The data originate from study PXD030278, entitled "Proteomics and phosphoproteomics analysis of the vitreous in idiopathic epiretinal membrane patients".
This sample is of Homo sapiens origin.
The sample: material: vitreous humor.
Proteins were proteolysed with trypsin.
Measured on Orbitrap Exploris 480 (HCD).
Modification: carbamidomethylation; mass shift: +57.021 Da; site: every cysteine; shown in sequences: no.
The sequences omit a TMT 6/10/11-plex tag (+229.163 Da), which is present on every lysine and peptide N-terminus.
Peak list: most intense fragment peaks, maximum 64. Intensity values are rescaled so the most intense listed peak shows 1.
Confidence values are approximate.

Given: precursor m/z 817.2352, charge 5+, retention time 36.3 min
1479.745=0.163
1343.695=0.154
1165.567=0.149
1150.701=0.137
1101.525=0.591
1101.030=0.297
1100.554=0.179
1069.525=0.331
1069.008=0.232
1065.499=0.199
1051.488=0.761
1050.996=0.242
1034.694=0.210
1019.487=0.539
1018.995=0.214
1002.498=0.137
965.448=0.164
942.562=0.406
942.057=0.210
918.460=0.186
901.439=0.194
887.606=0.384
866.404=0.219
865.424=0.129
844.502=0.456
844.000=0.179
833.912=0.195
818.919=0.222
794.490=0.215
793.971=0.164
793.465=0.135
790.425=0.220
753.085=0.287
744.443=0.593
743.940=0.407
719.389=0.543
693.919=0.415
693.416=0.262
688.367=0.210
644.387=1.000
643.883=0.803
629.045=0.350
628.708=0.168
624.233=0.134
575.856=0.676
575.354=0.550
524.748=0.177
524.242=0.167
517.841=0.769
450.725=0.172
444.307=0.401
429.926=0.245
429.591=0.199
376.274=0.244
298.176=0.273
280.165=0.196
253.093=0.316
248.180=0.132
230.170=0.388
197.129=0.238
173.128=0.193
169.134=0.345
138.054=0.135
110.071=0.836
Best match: LESEETM[+15.9949]VLEAHDAQGDVPVTVTVHDFPGKK [high]
Modified residues: oxidation on M7
Elemental formula: C171[13C]12H292N41[15N]3O58S
Calculated monoisotopic mass: 4081.1286 Da
Mass error: +2.7 ppm
Species: Homo sapiens
Observed mass: 4081.140 Da
Residues whose order the peaks leave open: L1-E4, E5-T6, V8-V18, P19-V20, T21-V22, P28-K30
Peak labels: {"110.071": "immonium H", "230.170": "intact tag", "280.165": "int PVT-H2O", "298.176": "int PVT", "376.274": "y1", "429.591": "y7 3+", "429.926": "y7 3+ 13C", "444.307": "y4 2+", "517.841": "y5 2+", "575.354": "y6 2+", "575.856": "y6 2+ 13C", "643.883": "y7 2+", "644.387": "y7 2+ 13C", "688.367": "b4", "693.416": "y8 2+", "693.919": "y8 2+ 13C", "743.940": "y9 2+", "744.443": "y9 2+ 13C", "844.000": "y11 2+", "887.606": "y4", "918.460": "b6", "942.057": "y13 2+", "942.562": "y13 2+ 13C", "1065.499": "b7"}